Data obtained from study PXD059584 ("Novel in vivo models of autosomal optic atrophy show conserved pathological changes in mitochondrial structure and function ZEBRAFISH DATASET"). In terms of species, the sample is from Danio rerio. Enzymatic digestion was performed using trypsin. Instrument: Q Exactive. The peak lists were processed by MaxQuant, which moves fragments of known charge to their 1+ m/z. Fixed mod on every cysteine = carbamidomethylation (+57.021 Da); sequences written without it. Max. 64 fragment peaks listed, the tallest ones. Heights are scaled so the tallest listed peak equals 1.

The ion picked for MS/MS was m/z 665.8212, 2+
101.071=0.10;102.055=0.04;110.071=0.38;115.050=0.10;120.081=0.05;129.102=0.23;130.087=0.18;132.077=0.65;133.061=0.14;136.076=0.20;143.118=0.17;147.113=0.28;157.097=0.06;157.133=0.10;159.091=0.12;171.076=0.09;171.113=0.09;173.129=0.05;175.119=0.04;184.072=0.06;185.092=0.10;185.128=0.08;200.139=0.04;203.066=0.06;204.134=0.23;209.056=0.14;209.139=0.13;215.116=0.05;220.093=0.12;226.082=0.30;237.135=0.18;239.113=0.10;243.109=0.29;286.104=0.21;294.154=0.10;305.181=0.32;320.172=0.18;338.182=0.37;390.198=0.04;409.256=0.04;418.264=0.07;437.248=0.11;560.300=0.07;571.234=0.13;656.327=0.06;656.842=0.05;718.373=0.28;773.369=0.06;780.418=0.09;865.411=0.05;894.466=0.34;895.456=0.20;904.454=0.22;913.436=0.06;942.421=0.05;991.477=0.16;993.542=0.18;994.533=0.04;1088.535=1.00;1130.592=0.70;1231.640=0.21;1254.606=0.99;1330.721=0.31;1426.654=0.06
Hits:
- NQPSWGTGENIK, probability 0.99
Theoretical neutral mass: 1329.6313 Da
Backbone bonds with an ion: 6 of 11
Taxon: Danio rerio
Residues whose order the peaks leave open: N1-Q2, G6-T7, G8-I11
Annotated peaks:
101.071  Imm-Q
102.055  Imm-E
129.102  y1-H2O
130.087  y1-NH3
147.113  y1
159.091  Imm-W
215.116  a2
226.082  b2-NH3
243.109  b2
560.300  y5
718.373  y7
904.454  y8
991.477  y9
1088.535  y10